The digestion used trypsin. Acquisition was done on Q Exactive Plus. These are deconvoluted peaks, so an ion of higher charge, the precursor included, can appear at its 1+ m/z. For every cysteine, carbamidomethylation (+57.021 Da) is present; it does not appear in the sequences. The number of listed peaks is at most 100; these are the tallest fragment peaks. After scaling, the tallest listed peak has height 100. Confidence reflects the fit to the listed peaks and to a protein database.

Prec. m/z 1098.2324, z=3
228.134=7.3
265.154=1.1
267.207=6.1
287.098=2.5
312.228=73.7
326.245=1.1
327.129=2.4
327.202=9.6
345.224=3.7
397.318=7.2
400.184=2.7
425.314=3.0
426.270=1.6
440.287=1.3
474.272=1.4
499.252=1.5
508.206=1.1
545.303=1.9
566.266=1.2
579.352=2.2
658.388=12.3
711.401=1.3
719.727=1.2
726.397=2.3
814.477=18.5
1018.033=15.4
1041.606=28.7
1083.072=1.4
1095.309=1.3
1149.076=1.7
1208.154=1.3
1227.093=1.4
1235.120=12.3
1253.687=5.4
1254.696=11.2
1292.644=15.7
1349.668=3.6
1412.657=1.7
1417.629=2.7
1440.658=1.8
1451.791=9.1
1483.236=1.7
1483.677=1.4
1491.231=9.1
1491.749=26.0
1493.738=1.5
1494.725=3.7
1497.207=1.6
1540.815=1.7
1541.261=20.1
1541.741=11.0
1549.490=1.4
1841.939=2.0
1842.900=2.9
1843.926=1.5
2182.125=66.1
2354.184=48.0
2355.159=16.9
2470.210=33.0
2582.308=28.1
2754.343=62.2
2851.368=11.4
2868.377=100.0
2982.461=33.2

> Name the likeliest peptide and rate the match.
  VLVINGDIDGDFPGRGSEPTPDNLGVLAEAVR - confident

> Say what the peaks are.
2868.377: y28, 312.228: b3, 2182.125: y21, 2754.343: y27, 2354.184: y23, 1041.606: y10, 2582.308: y25, 814.477: y8, 1018.033: y20++, 1235.120: y24++, 658.388: y6, 2851.368: y28-NH3, 327.202: int. VIN, 1451.791: y14, 1491.231: y29++, 228.134: int. IN, 397.318: a4, 1253.687: y12, 345.224: y3, 425.314: b4, 400.184: int. INGD, 287.098: int. NGD, 327.129: int. PDN, 726.397: y14++, 579.352: b6-NH3, 545.303: y5, 1149.076: y22++, 474.272: y4, 1083.072: y21-NH3++, 711.401: b7, 440.287: int. LVIN, 326.245: int. LVI

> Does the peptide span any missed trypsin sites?
The count is 1, after R15.

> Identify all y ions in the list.
y3, y4, y5, y6, y8, y10, y12, y14, y20, y21, y22, y23, y24, y25, y27, y28 and y29.